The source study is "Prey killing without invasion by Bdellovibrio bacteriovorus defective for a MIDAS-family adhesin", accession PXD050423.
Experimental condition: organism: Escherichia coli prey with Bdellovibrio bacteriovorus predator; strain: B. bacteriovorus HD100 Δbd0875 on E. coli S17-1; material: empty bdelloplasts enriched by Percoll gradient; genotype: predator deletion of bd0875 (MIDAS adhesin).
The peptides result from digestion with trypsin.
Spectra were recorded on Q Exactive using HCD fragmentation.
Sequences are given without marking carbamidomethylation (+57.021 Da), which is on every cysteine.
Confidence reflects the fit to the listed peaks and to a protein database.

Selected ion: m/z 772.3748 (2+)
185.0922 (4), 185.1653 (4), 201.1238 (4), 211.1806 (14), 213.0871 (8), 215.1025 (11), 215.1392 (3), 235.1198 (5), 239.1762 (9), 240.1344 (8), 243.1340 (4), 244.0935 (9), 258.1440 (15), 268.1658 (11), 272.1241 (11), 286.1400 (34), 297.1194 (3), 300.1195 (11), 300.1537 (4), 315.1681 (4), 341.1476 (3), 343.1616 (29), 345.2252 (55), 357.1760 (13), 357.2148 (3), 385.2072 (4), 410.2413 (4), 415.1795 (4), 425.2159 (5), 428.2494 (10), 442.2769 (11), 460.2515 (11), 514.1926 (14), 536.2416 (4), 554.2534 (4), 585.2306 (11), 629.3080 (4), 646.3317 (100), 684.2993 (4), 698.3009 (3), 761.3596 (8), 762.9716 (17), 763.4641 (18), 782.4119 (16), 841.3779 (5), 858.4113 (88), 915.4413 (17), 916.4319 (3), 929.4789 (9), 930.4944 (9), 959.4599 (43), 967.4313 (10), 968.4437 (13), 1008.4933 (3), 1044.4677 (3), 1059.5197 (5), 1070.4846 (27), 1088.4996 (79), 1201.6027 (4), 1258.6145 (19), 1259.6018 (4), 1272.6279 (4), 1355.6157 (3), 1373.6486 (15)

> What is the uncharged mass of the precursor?
Neutral mass = 2 × (m/z − 1.00728) = 1542.735 Da.

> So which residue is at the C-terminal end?
R, arginine.

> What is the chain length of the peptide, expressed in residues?
Length: 14 residues.

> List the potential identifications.
AVDGIETPDWDAVR, probability 0.99

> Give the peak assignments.
185.0922 PD-CO internal | 213.0871 PD internal | 215.1025 VD internal | 215.1392 IE-CO internal | 243.1340 IE internal | 258.1440 a3 | 272.1241 VDG internal | 286.1400 b3 | 300.1537 GIE internal | 315.1681 a4 | 343.1616 b4 | 345.2252 y3 | 385.2072 VDGI internal | 460.2515 y4 | 514.1926 PDWD internal | 536.2416 y9-NH3++ | 585.2306 PDWDA internal | 629.3080 y5-NH3 | 646.3317 y5 | 684.2993 PDWDAV internal | 761.3596 y6 | 841.3779 y7-NH3 | 858.4113 y7 | 959.4599 y8 | 1070.4846 y9-H2O | 1088.4996 y9 | 1258.6145 y11 | 1355.6157 y12-H2O

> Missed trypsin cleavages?
There are none.

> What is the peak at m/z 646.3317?
The ion observed at m/z 646.3317 is y5. It represents the last 5 residues (WDAVR), charge 1+.

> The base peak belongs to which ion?
m/z 646.3317 is y5: the last 5 residues (WDAVR), charge 1+.

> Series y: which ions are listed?
y3, y4, y5, y6, y7, y8, y9 and y11.